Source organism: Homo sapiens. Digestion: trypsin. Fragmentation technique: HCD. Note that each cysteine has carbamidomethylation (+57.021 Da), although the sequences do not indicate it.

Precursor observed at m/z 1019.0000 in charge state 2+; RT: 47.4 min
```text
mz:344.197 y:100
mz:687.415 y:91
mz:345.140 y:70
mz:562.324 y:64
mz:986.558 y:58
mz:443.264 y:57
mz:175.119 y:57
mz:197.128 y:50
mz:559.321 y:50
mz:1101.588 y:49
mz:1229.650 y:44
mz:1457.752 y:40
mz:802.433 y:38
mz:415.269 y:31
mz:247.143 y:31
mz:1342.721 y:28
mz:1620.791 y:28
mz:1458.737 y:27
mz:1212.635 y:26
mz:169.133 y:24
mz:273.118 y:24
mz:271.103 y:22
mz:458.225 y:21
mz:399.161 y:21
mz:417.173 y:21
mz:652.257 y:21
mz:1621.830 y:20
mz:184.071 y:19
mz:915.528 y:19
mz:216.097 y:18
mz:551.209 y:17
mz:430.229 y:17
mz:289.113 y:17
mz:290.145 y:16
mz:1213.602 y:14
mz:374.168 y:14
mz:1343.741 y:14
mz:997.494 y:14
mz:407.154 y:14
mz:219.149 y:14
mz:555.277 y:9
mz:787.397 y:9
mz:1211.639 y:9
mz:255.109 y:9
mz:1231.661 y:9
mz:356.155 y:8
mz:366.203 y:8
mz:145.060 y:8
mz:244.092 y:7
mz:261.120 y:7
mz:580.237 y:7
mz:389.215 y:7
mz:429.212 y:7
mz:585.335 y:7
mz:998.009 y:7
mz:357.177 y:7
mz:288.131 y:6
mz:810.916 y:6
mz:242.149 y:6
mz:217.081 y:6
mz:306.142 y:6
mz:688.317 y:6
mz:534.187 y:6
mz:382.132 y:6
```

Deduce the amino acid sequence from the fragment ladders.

At charge 2+, a precursor m/z of 1019.0000 gives a neutral mass of 2035.985 Da.

y-ion series, C-terminus onward, starting at 19.018 (water plus a proton):
y1 175.119: +156.101 = R
y2 290.145: +115.026 = D
y3 389.215: +99.070 = V
y5 559.321: +170.106 = possibly A + V, or G + L/I (order not shown)
y6 687.415: +128.094 = K
y7 802.433: +115.018 = D
y8 915.528: +113.095 = L/I
y9 986.558: +71.030 = A
y10 1101.588: +115.030 = D
y11 1229.650: +128.062 = Q
y12 1342.721: +113.071 = L/I
y13 1457.752: +115.031 = D
From the last y ion to the whole peptide (MH+): 579.24 = a stretch of undetermined residues

The b-ion series, read from the N-terminus, with a start of 1.007 (one proton):
b ion 145.060: +144.053 = possibly G + S (order not shown)
b ion 289.113: +144.053 = possibly G + S (order not shown)
b ion 417.173: +128.060 = Q
b ion 580.237: +163.064 = Y

Partial sequence: [gap 144.053][gap 144.053]QYDLQDALDK[gap 170.106]VDR. L stands for leucine or isoleucine, which have the same mass.

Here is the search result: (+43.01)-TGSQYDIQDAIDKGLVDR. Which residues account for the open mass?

144.053 Da is (+43.01)-T, whose residues add up to 144.053.
144.053 Da is GS, whose residues add up to 144.053.
170.106 Da is GL, whose residues add up to 170.106.
The peptide's calculated mass is 2035.981 Da.

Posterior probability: 99%
Peaks accounted for: b1 (145.06) | y1 (175.12) | b2-H2O (184.07) | internal SQ (216.10) | internal IQ (242.15) | internal QD (244.09) | a3 (261.12) | b3-H2O (271.10) | y2-NH3 (273.12) | b3 (289.11) | y2 (290.15) | internal DIQ (357.18) | y3 (389.22) | b4-H2O (399.16) | internal QYD (407.15) | b4 (417.17) | y5 (559.32) | b5 (580.24) | y6 (687.42) | y7 (802.43) | y14 2+ (810.92) | y8 (915.53) | y9 (986.56) | y10 (1101.59) | y11-H2O (1211.64) | y11-NH3 (1212.64) | y11 (1229.65) | y12 (1342.72) | y13 (1457.75) | y14 (1620.79)